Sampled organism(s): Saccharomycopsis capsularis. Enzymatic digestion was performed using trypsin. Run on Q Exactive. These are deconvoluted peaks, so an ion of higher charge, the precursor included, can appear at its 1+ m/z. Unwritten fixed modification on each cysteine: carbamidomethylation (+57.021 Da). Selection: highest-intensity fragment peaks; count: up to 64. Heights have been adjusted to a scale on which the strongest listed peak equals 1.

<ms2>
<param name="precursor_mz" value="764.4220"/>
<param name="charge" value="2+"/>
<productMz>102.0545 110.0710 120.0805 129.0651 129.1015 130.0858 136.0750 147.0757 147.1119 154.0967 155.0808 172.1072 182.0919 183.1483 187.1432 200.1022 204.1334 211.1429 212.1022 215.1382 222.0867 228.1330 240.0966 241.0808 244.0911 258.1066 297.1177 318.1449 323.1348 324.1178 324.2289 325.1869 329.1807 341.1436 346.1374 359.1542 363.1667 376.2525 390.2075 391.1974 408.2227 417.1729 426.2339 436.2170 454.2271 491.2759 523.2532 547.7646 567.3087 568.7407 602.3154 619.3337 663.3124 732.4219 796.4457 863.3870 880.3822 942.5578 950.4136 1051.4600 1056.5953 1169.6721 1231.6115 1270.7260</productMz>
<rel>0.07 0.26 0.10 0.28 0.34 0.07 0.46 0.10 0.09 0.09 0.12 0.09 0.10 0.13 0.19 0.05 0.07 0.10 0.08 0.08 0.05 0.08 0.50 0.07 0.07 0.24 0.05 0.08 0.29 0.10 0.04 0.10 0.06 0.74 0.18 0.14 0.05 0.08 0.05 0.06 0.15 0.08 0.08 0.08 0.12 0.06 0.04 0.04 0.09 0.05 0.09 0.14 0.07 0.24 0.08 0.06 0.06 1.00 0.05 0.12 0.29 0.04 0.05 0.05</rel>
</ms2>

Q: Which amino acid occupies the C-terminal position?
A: K, lysine.

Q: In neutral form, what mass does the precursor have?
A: Neutral mass = 2 × (m/z − 1.00728) = 1526.829 Da.

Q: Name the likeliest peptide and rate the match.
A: EQTLNPIIQDTKK (99%)

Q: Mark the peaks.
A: 147.1119 y1 +K | 376.2525 y3 +TK | 491.2759 y4 +D | 619.3337 y5 +Q | 732.4219 y6 +I | 942.5578 y8 +PI | 1056.5953 y9 +N | 1169.6721 y10 +L | 1270.7260 y11 +T | 258.1066 b2 +EQ | 359.1542 b3 +T | 129.1015 y1-H2O | 130.0858 y1-NH3 | 602.3154 y5-NH3 | 240.0966 b2-H2O | 241.0808 b2-NH3 | 341.1436 b3-H2O | 454.2271 b4-H2O | 102.0545 a1 | 183.1483 int PI-CO | 187.1432 int TL-CO | 211.1429 int PI | 212.1022 int NP | 215.1382 int TL | 228.1330 int LN | 244.0911 int QD | 325.1869 int LNP | 329.1807 int TLN | 426.2339 int TLNP | 567.3087 int PIIQD

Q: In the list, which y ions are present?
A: y1, y3, y4, y5, y6, y8, y9, y10 and y11.

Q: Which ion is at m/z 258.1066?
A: The identity of the m/z 258.1066 peak is b2: the first 2 residues (EQ), charge 1+.

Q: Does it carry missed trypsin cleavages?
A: 1 altogether: after K12.